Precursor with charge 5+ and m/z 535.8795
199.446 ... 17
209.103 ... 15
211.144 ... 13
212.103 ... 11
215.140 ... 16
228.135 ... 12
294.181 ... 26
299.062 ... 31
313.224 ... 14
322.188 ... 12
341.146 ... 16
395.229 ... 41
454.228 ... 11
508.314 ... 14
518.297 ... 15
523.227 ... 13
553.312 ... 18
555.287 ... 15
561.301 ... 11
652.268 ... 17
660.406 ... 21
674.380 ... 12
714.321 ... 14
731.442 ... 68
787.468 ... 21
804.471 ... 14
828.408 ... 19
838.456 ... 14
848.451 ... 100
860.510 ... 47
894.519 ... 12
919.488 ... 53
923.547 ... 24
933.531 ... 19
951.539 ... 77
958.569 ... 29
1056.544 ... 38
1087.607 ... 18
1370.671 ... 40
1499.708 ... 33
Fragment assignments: {"internal AH": 209.103, "internal IP": 211.144, "internal PN": 212.103, "internal TI": 215.140, "y2": 294.181, "internal PNE": 341.146, "y3": 395.229, "internal PNEI": 454.228, "y4": 508.314, "b11++": 553.312, "y10-H2O++": 555.287, "y7": 848.451, "b8": 894.519, "y8": 919.488, "a9": 923.547, "b9-H2O": 933.531, "b9": 951.539, "y9": 1056.544, "b11-H2O": 1087.607, "y12": 1370.671, "y13": 1499.708}
Proposed sequence: HKIPTIGFGPGAEDQAHAPNEITFK
Probability correct: 90%
Mods: none
Cleavages seen: 11 of 24
From protein: Putative peptidase (ygeY, A0A0B7GUD4)
Residues: 396-420

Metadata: Sample details: organism: Treponema phagedenis; material: cell pellet. The proteins underwent trypsin digestion. The instrument used was Q Exactive.